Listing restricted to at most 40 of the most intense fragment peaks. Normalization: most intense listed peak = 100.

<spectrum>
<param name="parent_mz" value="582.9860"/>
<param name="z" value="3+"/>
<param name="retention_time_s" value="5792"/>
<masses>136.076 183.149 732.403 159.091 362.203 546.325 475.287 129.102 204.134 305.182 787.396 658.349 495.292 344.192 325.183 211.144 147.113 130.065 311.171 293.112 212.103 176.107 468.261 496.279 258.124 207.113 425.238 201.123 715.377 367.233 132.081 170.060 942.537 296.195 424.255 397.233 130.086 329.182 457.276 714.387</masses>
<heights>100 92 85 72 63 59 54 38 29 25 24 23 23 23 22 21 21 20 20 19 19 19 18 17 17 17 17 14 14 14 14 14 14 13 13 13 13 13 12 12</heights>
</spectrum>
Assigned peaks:
imm. Y 136.076
internal PI-CO 183.149
y7 732.403
imm. W 159.091
y4 362.203
y6 546.325
y5 475.287
y1-H2O 129.102
y2 204.134
y3 305.182
b7-H2O 787.396
b6-H2O 658.349
b5-H2O 495.292
y4-H2O 344.192
internal PI 211.144
y1 147.113
b3-H2O 311.171
internal YE 293.112
b2-H2O 212.103
internal PIWA 468.261
b5-NH3 496.279
internal WA 258.124
b4-NH3 425.238
internal TV 201.123
y7-NH3 715.377
y9 942.537
b4-H2O 424.255
y1-NH3 130.086
b3 329.182
y5-H2O 457.276
y7-H2O 714.387
Proposed peptide: QTVIAYEPIWAIGTGK (confidence 99%)
Elemental formula: C82H127N19O23
Calculated mass: 1745.9352 Da
Cleavages seen: 9 of 15
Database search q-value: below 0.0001
Taxon: Priestia megaterium
Measured neutral mass: 1745.936 Da
Order taken from the database: Q1-V3, I4-E7, P8-I9

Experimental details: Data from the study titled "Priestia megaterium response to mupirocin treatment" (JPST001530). Source organism: Priestia megaterium NBRC 15308 = ATCC 14581. Recorded for this sample: strain: NBRC 15308 (ATCC 14581). For digestion, trypsin was used. Spectrometer: Q Exactive.